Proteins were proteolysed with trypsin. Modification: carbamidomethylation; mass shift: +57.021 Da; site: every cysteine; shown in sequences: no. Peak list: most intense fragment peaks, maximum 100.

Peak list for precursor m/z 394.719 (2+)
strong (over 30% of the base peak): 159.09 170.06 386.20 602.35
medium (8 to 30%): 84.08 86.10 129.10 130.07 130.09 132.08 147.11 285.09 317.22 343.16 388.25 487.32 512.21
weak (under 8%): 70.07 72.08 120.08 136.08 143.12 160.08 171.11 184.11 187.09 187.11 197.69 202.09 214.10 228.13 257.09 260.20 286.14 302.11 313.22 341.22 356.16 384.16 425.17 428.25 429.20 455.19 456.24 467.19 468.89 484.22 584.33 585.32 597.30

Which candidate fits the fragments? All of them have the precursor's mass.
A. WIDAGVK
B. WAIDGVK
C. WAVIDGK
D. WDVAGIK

WDVAGIK, choice D. The matched b and y ions number 2 for A, 2 for B, 2 for C and 7 for D.

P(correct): 99%
Identified fragments:
| m/z | ion |
|---|---|
| 72.08 | imm V |
| 84.08 | imm K-NH3 |
| 86.10 | imm L/I |
| 129.10 | y1-H2O |
| 130.09 | y1-NH3 |
| 143.12 | int(VA-CO) |
| 147.11 | y1 |
| 159.09 | imm W |
| 171.11 | int(VA) |
| 228.13 | int(VAG) |
| 260.20 | y2 |
| 286.14 | int(DVA) |
| 302.11 | b2 |
| 317.22 | y3 |
| 341.22 | int(VAGI) |
| 343.16 | int(DVAG) |
| 386.20 | precursor-NH3²⁺ |
| 388.25 | y4 |
| 487.32 | y5 |
| 584.33 | y6-H2O |
| 585.32 | y6-NH3 |
| 602.35 | y6 |